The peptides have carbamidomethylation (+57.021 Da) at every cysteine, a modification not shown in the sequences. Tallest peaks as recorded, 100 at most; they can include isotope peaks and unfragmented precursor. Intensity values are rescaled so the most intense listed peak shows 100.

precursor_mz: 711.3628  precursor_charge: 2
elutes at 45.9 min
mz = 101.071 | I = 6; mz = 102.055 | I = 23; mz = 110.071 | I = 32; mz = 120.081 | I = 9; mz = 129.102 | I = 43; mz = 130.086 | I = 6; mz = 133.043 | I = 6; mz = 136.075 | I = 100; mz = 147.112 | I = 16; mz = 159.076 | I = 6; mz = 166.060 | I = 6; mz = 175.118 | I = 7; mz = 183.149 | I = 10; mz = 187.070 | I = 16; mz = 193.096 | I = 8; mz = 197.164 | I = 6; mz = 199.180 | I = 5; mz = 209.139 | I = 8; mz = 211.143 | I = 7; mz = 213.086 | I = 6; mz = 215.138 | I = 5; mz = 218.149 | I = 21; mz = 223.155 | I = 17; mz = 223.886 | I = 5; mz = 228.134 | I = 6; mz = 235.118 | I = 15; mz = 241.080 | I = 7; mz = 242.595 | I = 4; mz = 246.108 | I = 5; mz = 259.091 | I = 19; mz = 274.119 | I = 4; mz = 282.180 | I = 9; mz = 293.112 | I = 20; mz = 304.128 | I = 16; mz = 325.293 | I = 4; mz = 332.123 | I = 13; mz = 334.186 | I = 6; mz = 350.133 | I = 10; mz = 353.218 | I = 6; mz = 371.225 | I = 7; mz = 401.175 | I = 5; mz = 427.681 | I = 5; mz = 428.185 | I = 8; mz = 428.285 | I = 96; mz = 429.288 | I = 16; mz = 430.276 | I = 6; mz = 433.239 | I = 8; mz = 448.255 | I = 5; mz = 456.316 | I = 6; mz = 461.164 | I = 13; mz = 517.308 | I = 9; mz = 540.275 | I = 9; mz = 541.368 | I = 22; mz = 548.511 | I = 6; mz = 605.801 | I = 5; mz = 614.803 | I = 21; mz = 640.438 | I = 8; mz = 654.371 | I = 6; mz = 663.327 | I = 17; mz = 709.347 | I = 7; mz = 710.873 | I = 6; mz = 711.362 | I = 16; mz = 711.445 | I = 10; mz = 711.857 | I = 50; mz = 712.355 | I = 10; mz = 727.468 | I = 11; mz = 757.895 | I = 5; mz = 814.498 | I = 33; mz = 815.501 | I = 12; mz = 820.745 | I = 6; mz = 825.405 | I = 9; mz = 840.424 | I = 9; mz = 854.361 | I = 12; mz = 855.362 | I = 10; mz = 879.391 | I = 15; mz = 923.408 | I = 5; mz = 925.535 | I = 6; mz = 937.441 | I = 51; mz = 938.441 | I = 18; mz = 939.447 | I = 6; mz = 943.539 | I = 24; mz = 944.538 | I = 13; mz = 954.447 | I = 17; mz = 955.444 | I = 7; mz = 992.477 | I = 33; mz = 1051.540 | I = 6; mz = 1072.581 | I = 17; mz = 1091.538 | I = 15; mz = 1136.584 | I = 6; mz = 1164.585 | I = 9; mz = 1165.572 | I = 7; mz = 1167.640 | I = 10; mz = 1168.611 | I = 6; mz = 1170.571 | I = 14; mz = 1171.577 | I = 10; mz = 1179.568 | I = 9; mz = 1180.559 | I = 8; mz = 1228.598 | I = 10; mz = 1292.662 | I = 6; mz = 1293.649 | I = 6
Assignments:
147.112	y1
218.149	y2
428.285	y4
541.368	y5
640.438	y6
727.468	y7
814.498	y8
943.539	y9
1072.581	y10
1292.662	y12
187.070	b2
350.133	b3
129.102	y1-H2O
130.086	y1-NH3
925.535	y9-H2O
332.123	b3-H2O
461.164	b4-H2O
102.055	a1
159.076	a2
711.362	precursor++
282.180	int PLA
136.075	immonium Y
429.288	y4 iso1
815.501	y8 iso1
944.538	y9 iso1
Rank 1: EGYEESSVLPLAK
Assignment confidence: 99%
Formula: C63H100N14O23
Error: +1.7 ppm
Intensity explained: 42%
Neutral mass: 1420.711 Da
Residues the ladder does not order: P10-L11

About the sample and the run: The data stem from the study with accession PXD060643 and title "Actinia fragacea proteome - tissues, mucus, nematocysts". This sample is of Actinia fragacea origin. Conditions of this sample: extract: SDT buffer protein extract, trypsin digest. Digestion was done with trypsin. Run on Q Exactive HF.